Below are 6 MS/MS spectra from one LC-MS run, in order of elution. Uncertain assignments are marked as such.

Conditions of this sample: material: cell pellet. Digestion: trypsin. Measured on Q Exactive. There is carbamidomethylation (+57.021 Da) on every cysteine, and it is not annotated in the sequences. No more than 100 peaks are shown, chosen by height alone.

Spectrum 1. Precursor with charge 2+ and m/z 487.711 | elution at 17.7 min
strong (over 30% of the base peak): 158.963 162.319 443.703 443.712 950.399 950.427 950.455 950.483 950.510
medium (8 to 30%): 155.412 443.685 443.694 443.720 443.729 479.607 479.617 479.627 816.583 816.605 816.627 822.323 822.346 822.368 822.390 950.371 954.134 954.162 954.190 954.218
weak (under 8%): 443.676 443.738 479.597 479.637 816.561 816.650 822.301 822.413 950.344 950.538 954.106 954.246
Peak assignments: nothing assigned
Potential peptides: not identified

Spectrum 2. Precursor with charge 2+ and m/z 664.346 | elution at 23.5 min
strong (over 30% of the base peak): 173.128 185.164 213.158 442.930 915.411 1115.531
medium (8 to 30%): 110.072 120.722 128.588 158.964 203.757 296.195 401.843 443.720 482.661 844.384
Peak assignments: y7 = 844.384, y8 = 915.411, y10 = 1115.531, b2 = 213.158, b3-H2O = 296.195, a2 = 185.164, immonium H = 110.072
Potential peptides:
1. VLTVASNHEETK 0.85
Molecular formula: C56H94N16O21 | Source protein: SHSP domain-containing protein (HMPREF9195_01029, A0AA87NTN6) | Position in protein: 71-82

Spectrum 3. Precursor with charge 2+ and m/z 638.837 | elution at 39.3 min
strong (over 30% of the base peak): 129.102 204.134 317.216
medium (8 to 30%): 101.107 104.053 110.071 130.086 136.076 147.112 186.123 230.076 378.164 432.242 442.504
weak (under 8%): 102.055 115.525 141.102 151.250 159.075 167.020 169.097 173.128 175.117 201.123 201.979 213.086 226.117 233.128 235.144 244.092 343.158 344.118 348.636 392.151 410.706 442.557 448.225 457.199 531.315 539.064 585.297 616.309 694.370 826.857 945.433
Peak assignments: nothing assigned
Potential peptides: unidentified

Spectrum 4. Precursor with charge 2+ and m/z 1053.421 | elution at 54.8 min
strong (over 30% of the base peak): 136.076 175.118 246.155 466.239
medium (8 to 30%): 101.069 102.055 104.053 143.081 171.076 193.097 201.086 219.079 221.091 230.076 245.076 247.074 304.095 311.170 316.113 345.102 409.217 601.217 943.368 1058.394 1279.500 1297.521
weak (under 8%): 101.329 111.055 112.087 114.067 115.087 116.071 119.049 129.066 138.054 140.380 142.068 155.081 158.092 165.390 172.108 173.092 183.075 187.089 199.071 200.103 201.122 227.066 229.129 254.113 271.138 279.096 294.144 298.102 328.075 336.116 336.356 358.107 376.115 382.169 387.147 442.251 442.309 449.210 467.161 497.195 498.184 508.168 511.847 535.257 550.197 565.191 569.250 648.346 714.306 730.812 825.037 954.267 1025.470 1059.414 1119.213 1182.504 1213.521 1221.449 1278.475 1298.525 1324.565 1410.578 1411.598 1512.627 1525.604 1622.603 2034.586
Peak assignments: nothing assigned
Potential peptides: unknown

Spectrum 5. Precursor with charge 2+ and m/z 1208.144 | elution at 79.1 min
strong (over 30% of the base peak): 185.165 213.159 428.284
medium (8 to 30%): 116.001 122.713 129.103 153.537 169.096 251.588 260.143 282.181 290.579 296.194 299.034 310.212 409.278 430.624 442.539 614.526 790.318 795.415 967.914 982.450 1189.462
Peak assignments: nothing assigned
Potential peptides: none found

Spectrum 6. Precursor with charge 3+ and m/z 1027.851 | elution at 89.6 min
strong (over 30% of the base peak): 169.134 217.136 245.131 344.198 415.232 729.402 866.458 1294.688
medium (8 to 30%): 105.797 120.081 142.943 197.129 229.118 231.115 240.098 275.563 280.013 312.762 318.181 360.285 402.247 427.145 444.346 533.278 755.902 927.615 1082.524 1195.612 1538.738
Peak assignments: nothing assigned
Potential peptides: unassigned